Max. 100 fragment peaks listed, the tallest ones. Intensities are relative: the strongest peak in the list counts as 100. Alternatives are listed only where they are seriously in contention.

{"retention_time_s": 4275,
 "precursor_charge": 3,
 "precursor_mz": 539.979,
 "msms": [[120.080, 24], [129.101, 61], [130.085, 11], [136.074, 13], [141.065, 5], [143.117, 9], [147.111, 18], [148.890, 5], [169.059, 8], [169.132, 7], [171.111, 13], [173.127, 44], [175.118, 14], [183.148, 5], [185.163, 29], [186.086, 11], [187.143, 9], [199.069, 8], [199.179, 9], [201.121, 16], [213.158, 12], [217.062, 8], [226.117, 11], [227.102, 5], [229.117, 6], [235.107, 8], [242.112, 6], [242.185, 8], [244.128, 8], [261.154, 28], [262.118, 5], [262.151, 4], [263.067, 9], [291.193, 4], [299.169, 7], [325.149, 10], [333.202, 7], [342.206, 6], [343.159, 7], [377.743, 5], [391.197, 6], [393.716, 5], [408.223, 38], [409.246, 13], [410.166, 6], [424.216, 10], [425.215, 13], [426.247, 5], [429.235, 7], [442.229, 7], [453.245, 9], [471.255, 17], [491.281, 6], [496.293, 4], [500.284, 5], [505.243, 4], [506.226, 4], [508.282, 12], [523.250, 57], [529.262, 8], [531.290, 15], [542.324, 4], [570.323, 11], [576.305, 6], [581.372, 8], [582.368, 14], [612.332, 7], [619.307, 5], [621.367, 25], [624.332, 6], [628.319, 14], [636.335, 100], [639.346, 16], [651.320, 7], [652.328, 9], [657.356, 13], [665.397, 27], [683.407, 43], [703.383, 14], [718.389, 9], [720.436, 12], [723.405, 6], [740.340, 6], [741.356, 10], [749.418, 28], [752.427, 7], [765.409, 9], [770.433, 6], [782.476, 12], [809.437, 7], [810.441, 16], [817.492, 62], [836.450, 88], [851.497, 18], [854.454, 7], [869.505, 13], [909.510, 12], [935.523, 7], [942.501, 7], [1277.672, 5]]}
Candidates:
#1 VLKPGSTVSILDFNK	near certain
Elemental formula: C74H124N18O22 | Monoisotopic mass: 1616.9138 Da | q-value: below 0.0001 | Neutral mass: 1616.915 Da
Matched peaks:
ion	m/z
y5	636.335
y7	836.450
y1-18	129.101
y4	523.250
TV-28 internal	173.127
b7	683.407
y3	408.223
a2	185.163
y2	261.154
y6	749.418
b7-18	665.397
F immonium	120.080
y1	147.111
b9-18	851.497
y12^2+	639.346
TV internal	201.121
b6	582.368
y13^2+	703.383
b9	869.505
b2	213.158
b8	782.476
y1-17	130.085
LK internal	242.185
PGSTVS internal	529.262
y2-17	244.128
b7-18^2+	333.202
PGST internal	343.159
y8	935.523
SILD internal	429.235
PGSTV internal	442.229
LD internal	229.117
y3-17	391.197
b7^2+	342.206
PGS internal	242.112
y12	1277.672
y5-17	619.307
FN internal	262.118
b9-18^2+	426.247
y4-18	505.243
y4-17	506.226

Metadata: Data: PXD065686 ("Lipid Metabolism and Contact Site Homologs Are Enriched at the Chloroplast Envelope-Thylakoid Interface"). Sample species: Lathyrus oleraceus. Conditions of this sample: material: chloroplast membrane fraction; extract: sucrose gradient membrane fraction, in-gel tryptic digest. The digest was prepared with trypsin. Acquisition was done on Orbitrap Eclipse.